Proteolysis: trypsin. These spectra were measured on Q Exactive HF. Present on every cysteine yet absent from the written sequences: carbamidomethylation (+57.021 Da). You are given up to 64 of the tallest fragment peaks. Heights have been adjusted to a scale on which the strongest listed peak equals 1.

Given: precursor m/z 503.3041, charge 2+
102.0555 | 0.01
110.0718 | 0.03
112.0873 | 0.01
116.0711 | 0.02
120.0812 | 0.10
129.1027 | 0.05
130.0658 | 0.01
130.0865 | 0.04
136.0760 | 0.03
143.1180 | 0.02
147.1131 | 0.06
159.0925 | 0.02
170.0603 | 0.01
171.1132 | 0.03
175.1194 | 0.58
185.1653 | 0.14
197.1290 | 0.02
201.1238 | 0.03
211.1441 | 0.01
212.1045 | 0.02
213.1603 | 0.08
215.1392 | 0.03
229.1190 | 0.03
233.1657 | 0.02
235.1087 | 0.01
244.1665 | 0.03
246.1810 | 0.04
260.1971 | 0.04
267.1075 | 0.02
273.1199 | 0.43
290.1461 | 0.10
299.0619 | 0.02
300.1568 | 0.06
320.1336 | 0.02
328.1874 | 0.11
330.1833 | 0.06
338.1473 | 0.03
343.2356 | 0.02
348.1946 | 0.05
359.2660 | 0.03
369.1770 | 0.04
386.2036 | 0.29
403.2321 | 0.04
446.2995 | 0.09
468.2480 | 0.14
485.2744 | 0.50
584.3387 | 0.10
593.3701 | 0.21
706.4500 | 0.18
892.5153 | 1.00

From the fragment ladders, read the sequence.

The neutral mass calculated from the precursor m/z 503.3041 and charge 2+ is 1004.594 Da.

y series, read from the C-terminus, beginning at water plus a proton (19.018):
y1 147.1131: +128.0953 = K
y2 246.1810: +99.0679 = V
y3 359.2660: +113.0850 = L/I
y4 446.2995: +87.0335 = S
y5 593.3701: +147.0706 = F
y6 706.4500: +113.0799 = L/I
y(n) 892.5153: +186.0653 = possibly W, or A + D, or E + G (order not shown)
From the final y ion to the whole peptide (MH+): 113.09 = L/I

Reading the b ions from the N-terminus, with a proton (1.007) as the start:
b2 171.1132: +170.1059 = possibly A + V, or G + L/I (order not shown)
b3 300.1568: +129.0436 = E

Joining the ladders at b 171.1132 and y 892.5153: 57.02 = G

So the match is IGELFSLVK, and its mass works out to 1004.591 Da. Telling L from I takes more than these masses.

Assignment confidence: 99%
Interpreted peaks:
- 892.5153: y8
- 593.3701: y5
- 706.4500: y6
- 120.0812: immonium F
- 446.2995: y4
- 330.1833: int. LFS-H2O
- 300.1568: b3
- 147.1131: y1
- 348.1946: int. LFS
- 129.1027: y1-H2O
- 246.1810: y2
- 130.0865: y1-NH3
- 171.1132: b2
- 215.1392: y4-NH3++
- 359.2660: y3
- 143.1180: a2
- 102.0555: immonium E